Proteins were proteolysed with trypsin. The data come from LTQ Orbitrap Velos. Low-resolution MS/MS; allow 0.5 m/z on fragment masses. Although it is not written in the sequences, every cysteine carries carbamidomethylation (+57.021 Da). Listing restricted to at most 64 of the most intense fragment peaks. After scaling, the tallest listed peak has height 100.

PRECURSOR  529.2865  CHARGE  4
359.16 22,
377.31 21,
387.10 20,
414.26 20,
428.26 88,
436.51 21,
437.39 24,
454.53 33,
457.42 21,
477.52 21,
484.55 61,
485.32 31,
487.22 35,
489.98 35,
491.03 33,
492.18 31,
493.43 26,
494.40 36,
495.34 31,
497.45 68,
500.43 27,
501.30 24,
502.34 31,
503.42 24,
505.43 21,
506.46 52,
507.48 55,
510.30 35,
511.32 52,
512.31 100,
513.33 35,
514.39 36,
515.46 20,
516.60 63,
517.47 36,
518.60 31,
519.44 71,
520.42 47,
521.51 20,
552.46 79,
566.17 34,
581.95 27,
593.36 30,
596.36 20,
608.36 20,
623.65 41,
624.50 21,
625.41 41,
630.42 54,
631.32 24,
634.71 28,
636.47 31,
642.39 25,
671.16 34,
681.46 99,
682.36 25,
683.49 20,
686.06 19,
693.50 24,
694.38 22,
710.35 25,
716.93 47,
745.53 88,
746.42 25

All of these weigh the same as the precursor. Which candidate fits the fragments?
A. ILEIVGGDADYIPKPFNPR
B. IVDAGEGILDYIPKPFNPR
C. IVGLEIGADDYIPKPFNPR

Answer: C

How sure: near certain, 99%
Fragment assignments:
* 681.46 = y11++
* 716.93 = y12++
* 745.53 = y13++
* 512.31 = b5
* 625.41 = b6
* 630.42 = y5 or b12++
* 513.33 = b5 iso1